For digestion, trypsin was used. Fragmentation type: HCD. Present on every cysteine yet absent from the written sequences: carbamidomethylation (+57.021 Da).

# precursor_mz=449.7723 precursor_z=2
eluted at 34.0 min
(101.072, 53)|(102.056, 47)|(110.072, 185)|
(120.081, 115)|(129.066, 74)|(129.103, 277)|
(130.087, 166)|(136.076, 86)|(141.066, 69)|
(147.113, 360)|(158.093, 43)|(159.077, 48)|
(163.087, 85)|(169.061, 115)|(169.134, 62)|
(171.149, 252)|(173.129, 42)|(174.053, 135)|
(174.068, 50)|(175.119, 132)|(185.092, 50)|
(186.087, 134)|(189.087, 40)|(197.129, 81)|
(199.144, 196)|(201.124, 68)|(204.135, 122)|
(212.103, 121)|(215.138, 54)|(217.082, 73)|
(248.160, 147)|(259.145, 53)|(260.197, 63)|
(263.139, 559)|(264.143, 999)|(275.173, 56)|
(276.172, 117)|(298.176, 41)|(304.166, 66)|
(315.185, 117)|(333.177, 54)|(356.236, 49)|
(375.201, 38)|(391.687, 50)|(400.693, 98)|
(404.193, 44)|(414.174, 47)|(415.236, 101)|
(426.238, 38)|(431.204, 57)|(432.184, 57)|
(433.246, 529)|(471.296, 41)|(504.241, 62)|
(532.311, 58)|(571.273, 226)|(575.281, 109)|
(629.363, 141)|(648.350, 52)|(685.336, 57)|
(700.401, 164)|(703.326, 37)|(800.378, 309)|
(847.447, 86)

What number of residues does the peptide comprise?
A total of 10 residues.

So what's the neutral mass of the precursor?
Result 897.530 Da; calc: (m/z − 1.00728) × 2.

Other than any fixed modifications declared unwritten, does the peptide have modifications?
No modifications to list.

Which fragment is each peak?
147.113: y1 | 204.135: y2 | 275.173: y3 | 532.311: y6 | 629.363: y7 | 315.185: y7^2 | 700.401: y8 | 199.144: b2 | 129.103: y1-H2O | 130.087: y1-NH3 | 171.149: a2 | 426.238: int(PSAVA)

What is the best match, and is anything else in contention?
{"VVAPSAVAGK": "very strong, 99%"}

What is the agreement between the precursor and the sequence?
Calculated m/z: 449.7715; error: +1.9 ppm.